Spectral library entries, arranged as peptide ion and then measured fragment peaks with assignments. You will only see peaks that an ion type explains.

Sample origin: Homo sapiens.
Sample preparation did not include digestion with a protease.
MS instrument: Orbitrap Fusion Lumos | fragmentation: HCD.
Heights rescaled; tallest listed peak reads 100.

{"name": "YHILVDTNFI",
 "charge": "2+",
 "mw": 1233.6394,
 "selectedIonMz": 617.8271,
 "ms2": [[956.485, 25, "b_8"], [842.441, 11, "b_7"], [824.425, 22, "b_7-H2O"], [741.391, 15, "b_6"], [626.367, 18, "b_5"], [527.299, 19, "b_4"], [414.212, 26, "b_3"], [301.130, 21, "b_2"], [279.170, 13, "y_2"], [136.076, 25, "imm Y"], [132.102, 11, "y_1"], [120.081, 100, "imm F"], [114.091, 8, "y_1-H2O"]]}
Confidence in the match: confident

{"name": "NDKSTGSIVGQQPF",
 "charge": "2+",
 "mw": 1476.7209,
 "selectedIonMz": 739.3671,
 "ms2": [[1215.594, 25, "b_12"], [1198.567, 12, "b_12-NH3"], [1087.540, 13, "b_11"], [942.460, 3, "b_10-NH3"], [902.456, 16, "b_9"], [803.390, 20, "b_8"], [785.379, 5, "b_8-H2O"], [690.307, 4, "b_7"], [675.344, 5, "y_6"], [599.293, 4, "b_12-H2O++"], [546.246, 3, "b_5"], [428.177, 3, "b_4-NH3"], [413.215, 6, "int VGQQ"], [391.197, 5, "y_3"], [374.171, 5, "y_3-NH3"], [373.186, 12, "y_3-H2O"], [314.146, 8, "int GQQ"], [285.156, 7, "int VGQ"], [263.139, 100, "y_2"], [166.086, 11, "y_1"], [120.081, 24, "imm F"]]}
Confidence in the match: confident